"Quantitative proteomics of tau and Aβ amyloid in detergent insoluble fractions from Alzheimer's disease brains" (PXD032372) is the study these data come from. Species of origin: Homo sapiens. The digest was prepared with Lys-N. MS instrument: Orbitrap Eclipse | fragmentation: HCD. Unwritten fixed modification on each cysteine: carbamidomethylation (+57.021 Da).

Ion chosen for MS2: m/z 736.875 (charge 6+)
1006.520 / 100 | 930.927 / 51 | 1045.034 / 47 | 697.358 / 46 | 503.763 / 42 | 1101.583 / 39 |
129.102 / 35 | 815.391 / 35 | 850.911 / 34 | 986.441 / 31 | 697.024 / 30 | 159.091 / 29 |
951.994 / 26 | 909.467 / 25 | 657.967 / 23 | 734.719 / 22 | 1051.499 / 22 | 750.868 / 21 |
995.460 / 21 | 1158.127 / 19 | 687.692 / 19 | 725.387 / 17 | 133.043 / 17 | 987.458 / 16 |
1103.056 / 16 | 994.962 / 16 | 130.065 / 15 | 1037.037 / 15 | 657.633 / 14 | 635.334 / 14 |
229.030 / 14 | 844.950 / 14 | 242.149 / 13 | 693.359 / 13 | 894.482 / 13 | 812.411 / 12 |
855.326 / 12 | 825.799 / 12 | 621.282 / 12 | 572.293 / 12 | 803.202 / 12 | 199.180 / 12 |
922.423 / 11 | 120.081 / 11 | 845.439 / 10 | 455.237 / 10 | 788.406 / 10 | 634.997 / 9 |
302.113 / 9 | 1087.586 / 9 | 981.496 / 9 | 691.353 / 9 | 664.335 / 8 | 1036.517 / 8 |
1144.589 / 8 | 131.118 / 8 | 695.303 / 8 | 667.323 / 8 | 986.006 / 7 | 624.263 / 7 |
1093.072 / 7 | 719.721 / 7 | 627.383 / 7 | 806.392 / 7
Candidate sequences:
1. KIEQKYDADLENKLVDWIILQCAEDIEHPPPGRAHFQ, firm, 99%
Molecular formula: C198H303N53O60S; Theoretical neutral mass: 4415.2009 Da; Intensity explained: 71%; Backbone bonds with an ion: 18 of 36; Observed mass: 4415.206 Da
Labelled peaks:
  120.081 F immonium
  133.043 C(cam) immonium
  159.091 W immonium
  242.149 int LQ
  302.113 int DW
  455.237 y8²⁺
  503.763 y9²⁺
  572.293 y10²⁺
  627.383 b5
  634.997 b16³⁺
  635.334 b16³⁺ isotope
  693.359 y12²⁺
  697.024 b17³⁺
  697.358 b17³⁺ isotope
  734.719 b18³⁺
  750.868 y13²⁺
  788.406 b13²⁺
  806.392 y14-H2O²⁺
  812.411 y7
  815.391 y14²⁺
  844.950 b14²⁺
  850.911 y15²⁺
  894.482 b15²⁺
  909.467 y8
  922.423 y16-NH3²⁺
  930.927 y16²⁺
  951.994 b16²⁺
  986.441 y17-NH3²⁺
  994.962 y17²⁺
  995.460 y17²⁺ isotope
  1006.520 y9
  1036.517 b17-NH3²⁺
  1045.034 b17²⁺
  1051.499 y18²⁺
  1093.072 b18-NH3²⁺
  1101.583 b18²⁺
  1158.127 b19²⁺